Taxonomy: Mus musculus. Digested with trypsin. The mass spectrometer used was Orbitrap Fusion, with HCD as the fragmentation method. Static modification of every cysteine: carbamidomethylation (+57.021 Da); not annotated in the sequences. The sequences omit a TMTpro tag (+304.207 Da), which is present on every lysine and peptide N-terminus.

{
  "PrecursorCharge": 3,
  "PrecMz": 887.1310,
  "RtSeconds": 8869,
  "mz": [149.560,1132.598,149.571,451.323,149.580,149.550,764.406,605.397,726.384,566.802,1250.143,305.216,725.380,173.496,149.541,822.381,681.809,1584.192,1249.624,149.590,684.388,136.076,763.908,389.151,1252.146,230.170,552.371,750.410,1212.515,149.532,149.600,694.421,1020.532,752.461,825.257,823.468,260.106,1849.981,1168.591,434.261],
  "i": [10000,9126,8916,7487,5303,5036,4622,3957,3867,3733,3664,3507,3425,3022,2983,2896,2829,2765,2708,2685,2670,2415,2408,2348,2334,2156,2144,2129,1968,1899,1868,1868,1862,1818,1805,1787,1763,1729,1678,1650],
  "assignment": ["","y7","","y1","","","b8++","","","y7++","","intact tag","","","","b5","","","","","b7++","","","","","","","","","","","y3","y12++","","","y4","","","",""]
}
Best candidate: DAESDKLCPPDEGWK - high
Calculated monoisotopic mass: 2658.3781 Da; Precursor mass error: -2.6 ppm; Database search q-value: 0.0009; Protein match: Lymphocyte antigen 75 (Ly75, Q60767); Position in protein: 494-508; Species: Mus musculus; Measured neutral mass: 2658.371 Da; Residues whose order the peaks leave open: D1-E3, S4-D5, K6-L7, P9-D11, G13-W14